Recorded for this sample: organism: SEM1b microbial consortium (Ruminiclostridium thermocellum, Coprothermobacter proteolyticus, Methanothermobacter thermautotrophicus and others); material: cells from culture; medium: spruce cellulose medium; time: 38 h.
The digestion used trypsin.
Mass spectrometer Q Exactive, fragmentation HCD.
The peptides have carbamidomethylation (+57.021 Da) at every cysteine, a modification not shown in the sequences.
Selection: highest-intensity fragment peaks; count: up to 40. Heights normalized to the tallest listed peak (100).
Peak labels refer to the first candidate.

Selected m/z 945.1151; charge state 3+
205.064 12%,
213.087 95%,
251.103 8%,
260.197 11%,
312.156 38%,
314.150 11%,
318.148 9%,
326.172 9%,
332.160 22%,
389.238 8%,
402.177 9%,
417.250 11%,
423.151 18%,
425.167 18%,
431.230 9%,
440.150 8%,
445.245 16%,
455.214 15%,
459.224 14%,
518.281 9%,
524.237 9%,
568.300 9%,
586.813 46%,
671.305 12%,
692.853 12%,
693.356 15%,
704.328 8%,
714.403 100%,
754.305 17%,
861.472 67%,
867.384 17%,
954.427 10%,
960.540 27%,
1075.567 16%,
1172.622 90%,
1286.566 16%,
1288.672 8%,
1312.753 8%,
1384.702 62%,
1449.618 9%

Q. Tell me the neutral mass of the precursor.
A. 2832.323 Da [(m/z − 1.00728) × 3].

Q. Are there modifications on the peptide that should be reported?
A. No modifications to list.

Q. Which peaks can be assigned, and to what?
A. int(DP) = 213.087 | b2 = 251.103 | y2 = 260.197 | int(PDV) = 312.156 | int(PSF-18) = 314.150 | int(PVE) = 326.172 | int(PSF) = 332.160 | y3 = 389.238 | b4 = 423.151 | int(PDPD) = 425.167 | int(PSFI) = 445.245 | int(PVEE) = 455.214 | int(PDVF) = 459.224 | y4 = 518.281 | int(PDPDV) = 524.237 | int(PVEEL) = 568.300 | y10(2+) = 586.813 | int(PDPDVF) = 671.305 | y12(2+) = 692.853 | y12(2+) 13C = 693.356 | y6 = 714.403 | b7 = 754.305 | y7 = 861.472 | b8 = 867.384 | b9 = 954.427 | y8 = 960.540 | y9 = 1075.567 | y10 = 1172.622 | b13 = 1286.566 | y12 = 1384.702

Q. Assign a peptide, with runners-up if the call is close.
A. YSGDPSFISFAGGYPDPDVFPVEELK
Certainty: secure, 99%

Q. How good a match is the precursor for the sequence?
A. With a calculated m/z of 945.1130, the error comes to +2.3 ppm.

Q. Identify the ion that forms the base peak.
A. For m/z 714.403, the assignment is y6: the last 6 residues (PVEELK), charge 1+.

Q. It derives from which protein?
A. Aminotransferase, class I (COPRO5265_0556, B5Y814, Coprothermobacter proteolyticus), residues 25 to 50.

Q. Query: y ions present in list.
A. y2, y3, y4, y6, y7, y8, y9, y10 and y12.